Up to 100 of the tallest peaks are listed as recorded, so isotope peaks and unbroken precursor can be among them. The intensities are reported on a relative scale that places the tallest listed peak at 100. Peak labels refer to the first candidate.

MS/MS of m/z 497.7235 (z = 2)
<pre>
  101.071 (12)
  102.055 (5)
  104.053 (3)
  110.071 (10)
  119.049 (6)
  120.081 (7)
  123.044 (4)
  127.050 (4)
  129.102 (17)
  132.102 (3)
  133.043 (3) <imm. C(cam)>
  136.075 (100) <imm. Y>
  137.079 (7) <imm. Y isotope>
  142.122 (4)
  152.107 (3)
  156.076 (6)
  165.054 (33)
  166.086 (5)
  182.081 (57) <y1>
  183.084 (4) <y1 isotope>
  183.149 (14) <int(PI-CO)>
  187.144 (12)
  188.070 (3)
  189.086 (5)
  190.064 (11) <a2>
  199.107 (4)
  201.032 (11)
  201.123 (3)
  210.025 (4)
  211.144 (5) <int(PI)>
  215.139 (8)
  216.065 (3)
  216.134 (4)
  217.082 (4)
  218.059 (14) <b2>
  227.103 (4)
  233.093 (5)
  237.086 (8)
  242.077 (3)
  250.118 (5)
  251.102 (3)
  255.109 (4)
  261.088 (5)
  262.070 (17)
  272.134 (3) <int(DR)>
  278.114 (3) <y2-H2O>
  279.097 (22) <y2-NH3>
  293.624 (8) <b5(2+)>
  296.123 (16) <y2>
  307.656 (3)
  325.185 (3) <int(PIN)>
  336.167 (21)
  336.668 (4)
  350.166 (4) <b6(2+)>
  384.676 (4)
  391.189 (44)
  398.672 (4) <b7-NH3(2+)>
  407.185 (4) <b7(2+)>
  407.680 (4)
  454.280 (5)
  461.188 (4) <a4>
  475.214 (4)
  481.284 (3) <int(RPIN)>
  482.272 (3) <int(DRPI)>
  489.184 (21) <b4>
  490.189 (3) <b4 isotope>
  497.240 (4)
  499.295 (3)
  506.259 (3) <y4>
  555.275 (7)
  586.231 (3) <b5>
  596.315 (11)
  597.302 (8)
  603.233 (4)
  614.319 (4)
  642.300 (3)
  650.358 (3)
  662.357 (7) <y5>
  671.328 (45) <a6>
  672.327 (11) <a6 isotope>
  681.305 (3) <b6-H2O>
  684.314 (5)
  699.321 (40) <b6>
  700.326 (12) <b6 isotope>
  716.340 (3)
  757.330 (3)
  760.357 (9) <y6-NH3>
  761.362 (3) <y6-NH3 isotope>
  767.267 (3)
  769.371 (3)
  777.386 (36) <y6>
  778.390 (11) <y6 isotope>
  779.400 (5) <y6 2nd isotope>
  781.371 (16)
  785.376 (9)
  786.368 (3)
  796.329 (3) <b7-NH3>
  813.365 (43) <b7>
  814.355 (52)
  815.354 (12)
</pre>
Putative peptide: GC(cam)DRPINY (99%)
Precursor error: -1.4 ppm
Matched intensity: 53%
Backbone bonds with an ion: 6 of 7
Source protein: Prostaglandin reductase 3 (PTGR3, Q8N4Q0)
Location: 217-224
Protein's organism: Homo sapiens
Precursor neutral mass: 993.432 Da
Residues whose order the peaks leave open: G1-C2

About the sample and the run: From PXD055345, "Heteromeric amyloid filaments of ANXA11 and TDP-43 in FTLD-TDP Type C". Sample from Homo sapiens. The digest was prepared with chymotrypsin. These are HCD spectra acquired on Q Exactive Plus.